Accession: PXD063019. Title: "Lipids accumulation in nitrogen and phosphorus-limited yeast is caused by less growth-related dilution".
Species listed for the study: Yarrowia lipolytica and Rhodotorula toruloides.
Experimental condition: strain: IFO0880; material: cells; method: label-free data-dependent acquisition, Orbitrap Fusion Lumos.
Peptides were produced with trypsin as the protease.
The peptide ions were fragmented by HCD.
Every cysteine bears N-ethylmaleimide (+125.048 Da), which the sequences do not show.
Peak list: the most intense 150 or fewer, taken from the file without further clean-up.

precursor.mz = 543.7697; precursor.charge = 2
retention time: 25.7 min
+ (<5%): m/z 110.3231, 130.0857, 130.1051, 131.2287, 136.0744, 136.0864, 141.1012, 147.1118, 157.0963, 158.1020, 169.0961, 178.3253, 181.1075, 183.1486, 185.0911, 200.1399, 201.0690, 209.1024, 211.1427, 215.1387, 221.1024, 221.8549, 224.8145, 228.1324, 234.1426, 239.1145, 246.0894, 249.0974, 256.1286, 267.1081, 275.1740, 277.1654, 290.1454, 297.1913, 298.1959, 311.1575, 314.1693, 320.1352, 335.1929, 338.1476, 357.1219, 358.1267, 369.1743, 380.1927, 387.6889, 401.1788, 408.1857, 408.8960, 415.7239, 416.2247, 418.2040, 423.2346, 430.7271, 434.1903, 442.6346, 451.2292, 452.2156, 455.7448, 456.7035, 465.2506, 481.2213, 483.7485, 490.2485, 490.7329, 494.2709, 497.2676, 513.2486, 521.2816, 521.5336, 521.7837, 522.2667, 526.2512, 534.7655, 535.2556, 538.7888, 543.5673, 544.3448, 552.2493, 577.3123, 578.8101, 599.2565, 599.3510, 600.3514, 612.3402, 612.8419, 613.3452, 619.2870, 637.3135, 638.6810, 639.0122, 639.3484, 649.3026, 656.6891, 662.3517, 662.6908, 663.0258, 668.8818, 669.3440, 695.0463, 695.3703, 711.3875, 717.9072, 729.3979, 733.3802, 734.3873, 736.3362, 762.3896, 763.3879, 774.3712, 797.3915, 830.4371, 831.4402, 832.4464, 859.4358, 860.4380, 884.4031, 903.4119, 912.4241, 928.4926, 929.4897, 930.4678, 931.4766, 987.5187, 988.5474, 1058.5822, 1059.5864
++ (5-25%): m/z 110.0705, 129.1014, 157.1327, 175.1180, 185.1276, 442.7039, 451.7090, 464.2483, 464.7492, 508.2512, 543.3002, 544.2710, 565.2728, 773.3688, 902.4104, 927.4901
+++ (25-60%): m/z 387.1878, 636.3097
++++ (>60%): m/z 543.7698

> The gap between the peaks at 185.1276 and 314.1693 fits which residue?
The residue matching the gap of 129.0417 is glutamate (E), residue mass 129.0426.

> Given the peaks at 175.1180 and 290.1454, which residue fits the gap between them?
The residue matching the gap of 115.0274 is aspartate (D), residue mass 115.0269.

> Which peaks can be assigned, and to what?
y1+: 175.1180
y2+: 290.1454
y3+: 418.2040
y4+: 565.2728
y5+: 636.3097
y6+: 773.3688
y6++: 387.1878
y7+: 902.4104
y7++: 451.7090
y8++: 508.2512
b2+: 185.1276
b3+: 314.1693
b4+: 451.2292
b5+: 522.2667
b7+: 797.3915
b8+: 912.4241
y3-NH3+: 401.1788
y5-NH3+: 619.2870
y7-H2O+: 884.4031
y7-H2O++: 442.7039
a2+: 157.1327
a4+: 423.2346
a5+: 494.2709
p-H2O++: 534.7655
p-NH3++: 535.2556
p++: 543.7698
internal-HA-CO: 181.1075
internal-HA: 209.1024
internal-EH-CO: 239.1145
internal-EH-H2O: 249.0974
internal-EH: 267.1081
internal-EHA-H2O: 320.1352
internal-EHA: 338.1476
internal-LEH: 380.1927
H immonium: 110.0705
y6++ M+1: 387.6889
p++ M+1: 544.2710
y5+ M+1: 637.3135
y6+ M+1: 774.3712
y7+ M+1: 903.4119

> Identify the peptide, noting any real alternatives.
ALEHAFQDR (prob. 99%)

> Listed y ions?
y1, y2, y3, y4, y5, y6, y7 and y8.

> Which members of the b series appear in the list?
b2, b3, b4, b5, b7 and b8.

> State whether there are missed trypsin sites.
No missed sites.